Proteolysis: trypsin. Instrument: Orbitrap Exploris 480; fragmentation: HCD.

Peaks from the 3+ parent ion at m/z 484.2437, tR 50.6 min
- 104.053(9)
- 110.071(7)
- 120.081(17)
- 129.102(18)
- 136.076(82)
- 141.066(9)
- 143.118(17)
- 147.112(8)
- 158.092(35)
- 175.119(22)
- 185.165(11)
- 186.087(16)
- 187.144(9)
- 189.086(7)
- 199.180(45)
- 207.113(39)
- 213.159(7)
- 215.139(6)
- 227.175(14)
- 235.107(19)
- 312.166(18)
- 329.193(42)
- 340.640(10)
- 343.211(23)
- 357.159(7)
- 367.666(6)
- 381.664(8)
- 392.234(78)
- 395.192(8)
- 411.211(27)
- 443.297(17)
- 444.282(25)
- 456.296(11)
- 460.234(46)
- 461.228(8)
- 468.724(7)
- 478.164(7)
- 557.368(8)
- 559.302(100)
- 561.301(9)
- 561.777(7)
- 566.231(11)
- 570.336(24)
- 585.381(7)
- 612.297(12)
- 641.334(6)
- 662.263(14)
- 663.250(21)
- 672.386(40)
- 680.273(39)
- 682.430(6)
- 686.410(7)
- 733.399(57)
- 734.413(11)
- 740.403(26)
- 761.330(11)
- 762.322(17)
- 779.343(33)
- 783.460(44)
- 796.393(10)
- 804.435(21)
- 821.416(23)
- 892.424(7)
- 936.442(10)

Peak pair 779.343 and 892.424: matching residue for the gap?
The gap comes to 113.081. The residue that fits is leucine or isoleucine (L/I), residue mass 113.084.

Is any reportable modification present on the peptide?
Modifications to report: none.

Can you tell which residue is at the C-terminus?
Arginine (R)

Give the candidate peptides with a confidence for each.
QHNDANVLVMPGR [0.99]

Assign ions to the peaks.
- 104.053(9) imm(M)
- 110.071(7) imm(H)
- 120.081(17) ?
- 129.102(18) ?
- 136.076(82) ?
- 141.066(9) ?
- 143.118(17) ?
- 147.112(8) ?
- 158.092(35) y1-NH3
- 175.119(22) y1
- 185.165(11) ?
- 186.087(16) ?
- 187.144(9) ?
- 189.086(7) ?
- 199.180(45) ?
- 207.113(39) ?
- 213.159(7) ?
- 215.139(6) ?
- 227.175(14) ?
- 235.107(19) ?
- 312.166(18) y3-NH3
- 329.193(42) y3
- 340.640(10) b6++
- 343.211(23) ?
- 357.159(7) ?
- 367.666(6) ?
- 381.664(8) b7-NH3++
- 392.234(78) ?
- 395.192(8) ?
- 411.211(27) ?
- 443.297(17) ?
- 444.282(25) ?
- 456.296(11) ?
- 460.234(46) y4
- 461.228(8) ?
- 468.724(7) ?
- 478.164(7) b4-NH3
- 557.368(8) ?
- 559.302(100) y5
- 561.301(9) ?
- 561.777(7) b10++
- 566.231(11) b5
- 570.336(24) ?
- 585.381(7) ?
- 612.297(12) ?
- 641.334(6) ?
- 662.263(14) b6-H2O
- 663.250(21) b6-NH3
- 672.386(40) y6
- 680.273(39) b6
- 682.430(6) ?
- 686.410(7) ?
- 733.399(57) ?
- 734.413(11) ?
- 740.403(26) ?
- 761.330(11) b7-H2O
- 762.322(17) b7-NH3
- 779.343(33) b7
- 783.460(44) ?
- 796.393(10) ?
- 804.435(21) ?
- 821.416(23) ?
- 892.424(7) b8
- 936.442(10) ?
Looks chimeric with: NAPEIPISK, 2+, precursor 484.77. Ions: 147.11 (y1); 186.09 (b2); 444.28 (y4); 557.37 (y5); 686.41 (y6); 783.46 (y7)